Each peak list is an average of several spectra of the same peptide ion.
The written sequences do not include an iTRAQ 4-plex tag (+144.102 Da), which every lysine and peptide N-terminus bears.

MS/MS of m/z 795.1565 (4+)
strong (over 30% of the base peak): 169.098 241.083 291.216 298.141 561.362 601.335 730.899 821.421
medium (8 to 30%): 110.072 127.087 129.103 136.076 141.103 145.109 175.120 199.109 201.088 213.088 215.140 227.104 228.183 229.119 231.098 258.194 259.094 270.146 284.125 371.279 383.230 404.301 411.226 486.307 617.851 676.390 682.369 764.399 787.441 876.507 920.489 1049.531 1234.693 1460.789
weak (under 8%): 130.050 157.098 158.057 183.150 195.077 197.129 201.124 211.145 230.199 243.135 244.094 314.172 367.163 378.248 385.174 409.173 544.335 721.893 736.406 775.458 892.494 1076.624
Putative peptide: LIDDYGVEEEPAELPEGTSLTVDNKR, confident
Mods: only the fixed ones
Molecular formula: C132[13C]6H221N33[15N]2O50
Theoretical neutral mass: 3176.5969 Da
Peak annotations:
298.141	internal EPA
821.421	b(6)
601.335	b(4)
730.899	y(12)^2
169.098	internal PA
561.362	y(3)
241.083	internal EE-H2O
141.103	internal PA-CO
136.076	Y immonium
486.307	b(3)
259.094	internal EE
145.109	intact tag
227.104	internal EP
920.489	b(7)
199.109	internal EP-CO
1460.789	y(12)
258.194	b(1)
617.851	y(10)^2
411.226	internal PAEL
764.399	b(5)
201.088	internal AE
175.120	y(1)
876.507	y(6)
676.390	y(4)
284.125	internal PEG
371.279	b(2)
231.098	internal EE-CO
129.103	internal GV-CO
1234.693	y(10)
1049.531	b(8)
682.369	y(11)^2
215.140	internal LT
229.119	internal ID
787.441	y(13)^2
183.150	internal LP-CO
243.135	internal EL
201.124	internal SL
721.893	y(12)-H2O^2
544.335	y(3)-NH3
1076.624	y(8)
775.458	y(5)
197.129	internal LT-H2O
385.174	internal PEGT
314.172	internal AEL
157.098	internal GV
230.199	a(1)
736.406	a(5)
892.494	a(7)
211.145	internal LP

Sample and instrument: The sample was prepared from Plasmodium falciparum. Ion dissociation was performed by HCD.